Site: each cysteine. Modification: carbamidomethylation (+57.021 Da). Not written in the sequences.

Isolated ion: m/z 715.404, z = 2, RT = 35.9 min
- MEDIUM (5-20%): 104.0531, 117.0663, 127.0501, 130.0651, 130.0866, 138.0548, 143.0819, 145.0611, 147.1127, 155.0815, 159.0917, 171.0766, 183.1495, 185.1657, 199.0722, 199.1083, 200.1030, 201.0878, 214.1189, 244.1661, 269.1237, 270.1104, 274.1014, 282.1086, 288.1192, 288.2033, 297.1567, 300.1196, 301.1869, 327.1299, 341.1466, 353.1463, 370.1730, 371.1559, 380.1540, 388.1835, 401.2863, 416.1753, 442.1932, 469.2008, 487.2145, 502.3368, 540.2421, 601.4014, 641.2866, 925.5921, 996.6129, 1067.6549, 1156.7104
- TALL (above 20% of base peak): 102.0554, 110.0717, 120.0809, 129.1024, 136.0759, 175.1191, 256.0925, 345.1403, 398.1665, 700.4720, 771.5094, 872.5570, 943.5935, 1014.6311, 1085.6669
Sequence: GSEAAAATAVVTLLR
Certainty: 99%
Molecular formula: C61H108N18O21
Bond coverage: 13 of 14
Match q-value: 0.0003
Protein: Serpin domain-containing protein (M514_24957, A0A085N040)
Residues: 322-336
Species: Trichuris suis
Neutral mass: 1428.793 Da
Residues whose order the peaks leave open: G1-S2
Fragment matches: 175.1191 is y1 +R, 288.2033 is y2 +L, 401.2863 is y3 +L, 502.3368 is y4 +T, 601.4014 is y5 +V, 700.4720 is y6 +V, 771.5094 is y7 +A, 872.5570 is y8 +T, 943.5935 is y9 +A, 1014.6311 is y10 +A, 1085.6669 is y11 +A, 1156.7104 is y12 +A, 145.0611 is b2 +GS, 274.1014 is b3 +E, 345.1403 is b4 +A, 416.1753 is b5 +A, 487.2145 is b6 +A, 925.5921 is y9-H2O, 996.6129 is y10-H2O, 1067.6549 is y11-H2O, 127.0501 is b2-H2O, 256.0925 is b3-H2O, 327.1299 is b4-H2O, 398.1665 is b5-H2O, 469.2008 is b6-H2O, 540.2421 is b7-H2O, 641.2866 is b8-H2O, 117.0663 is a2, 388.1835 is a5, 143.0819 is int(AA), 201.0878 is int(EA), 214.1189 is int(AAA), 270.1104 is int(SEA-H2O), 288.1192 is int(SEA), 102.0554 is E immonium

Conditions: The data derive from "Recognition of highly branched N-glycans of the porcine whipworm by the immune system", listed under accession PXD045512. The sample comes from Trichuris suis. Proteins were digested with trypsin. Instrument for these spectra: Q Exactive.